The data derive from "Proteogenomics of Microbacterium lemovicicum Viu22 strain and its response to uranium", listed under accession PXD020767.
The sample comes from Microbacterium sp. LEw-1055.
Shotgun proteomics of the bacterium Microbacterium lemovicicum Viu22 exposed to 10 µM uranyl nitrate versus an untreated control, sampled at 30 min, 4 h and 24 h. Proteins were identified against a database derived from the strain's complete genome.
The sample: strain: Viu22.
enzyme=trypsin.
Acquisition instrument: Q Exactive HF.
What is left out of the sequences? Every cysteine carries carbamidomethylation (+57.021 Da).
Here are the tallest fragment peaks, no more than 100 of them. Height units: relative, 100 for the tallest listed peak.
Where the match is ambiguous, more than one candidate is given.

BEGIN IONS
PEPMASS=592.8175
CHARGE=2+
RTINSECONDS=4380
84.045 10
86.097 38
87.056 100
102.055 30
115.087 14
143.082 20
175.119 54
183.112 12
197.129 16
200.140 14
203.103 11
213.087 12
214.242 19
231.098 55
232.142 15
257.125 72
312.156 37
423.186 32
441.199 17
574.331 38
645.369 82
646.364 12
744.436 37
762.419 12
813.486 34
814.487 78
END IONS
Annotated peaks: 175.119 is y1, 232.142 is y2, 574.331 is y5, 645.369 is y6, 744.436 is y7, 312.156 is b3, 441.199 is b4, 423.186 is b4-H2O, 84.045 is a1, 183.112 is a2, 203.103 is internal TE-CO, 213.087 is internal TE-H2O, 231.098 is internal TE, 86.097 is immonium L/I, 102.055 is immonium E
Top candidate: [Gln->pyro-Glu]-QVTEVATQIGR
Conf.: secure
Calculated monoisotopic mass: 1183.6197 Da
Mass error: +0.6 ppm
Matched intensity: 55%